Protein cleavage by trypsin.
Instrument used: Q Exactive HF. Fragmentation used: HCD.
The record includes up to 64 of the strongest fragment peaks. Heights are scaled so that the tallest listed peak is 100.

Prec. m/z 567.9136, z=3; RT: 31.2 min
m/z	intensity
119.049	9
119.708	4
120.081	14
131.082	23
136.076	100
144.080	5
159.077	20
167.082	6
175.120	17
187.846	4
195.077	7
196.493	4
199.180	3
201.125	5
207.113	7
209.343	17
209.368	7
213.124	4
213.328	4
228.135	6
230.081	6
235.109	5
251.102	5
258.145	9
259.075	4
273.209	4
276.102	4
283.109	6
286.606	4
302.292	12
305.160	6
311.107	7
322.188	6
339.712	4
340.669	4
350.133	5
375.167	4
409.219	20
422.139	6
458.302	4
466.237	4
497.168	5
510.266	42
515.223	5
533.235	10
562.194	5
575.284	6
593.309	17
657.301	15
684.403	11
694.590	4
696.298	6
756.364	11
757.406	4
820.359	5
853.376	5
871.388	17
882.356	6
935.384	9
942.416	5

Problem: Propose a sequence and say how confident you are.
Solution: SAVQM(+15.99)YADYM(+15.99)TSFR
Posterior probability: 0.99

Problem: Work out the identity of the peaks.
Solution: 136.076: immonium Y | 510.266: y4 | 131.082: a2 | 159.077: b2 | 409.219: y3 | 871.388: y7-CH4SO | 175.120: y1 | 657.301: y5 | 120.081: immonium F | 756.364: y6-CH4SO | 533.235: b5 | 935.384: y7 | 258.145: b3 | 207.113: internal YA-CO | 311.107: internal M(+15.99)Y | 696.298: b6 | 283.109: internal M(+15.99)Y-CO | 322.188: y2 | 305.160: y2-NH3 | 228.135: internal VQ | 882.356: b8 | 350.133: internal YAD | 820.359: y6 | 497.168: internal M(+15.99)YAD | 235.109: internal YA | 515.223: b5-H2O | 276.102: internal QM(+15.99) | 375.167: internal VQM(+15.99)

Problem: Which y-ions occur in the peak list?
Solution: y1, y2, y3, y4, y5, y6 and y7.

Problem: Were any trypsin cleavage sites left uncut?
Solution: None were missed.

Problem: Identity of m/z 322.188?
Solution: m/z 322.188 corresponds to y2, i.e. the last 2 residues (FR), charge 1+.

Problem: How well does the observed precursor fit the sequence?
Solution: The computed m/z is 567.9131; the error is therefore +0.9 ppm.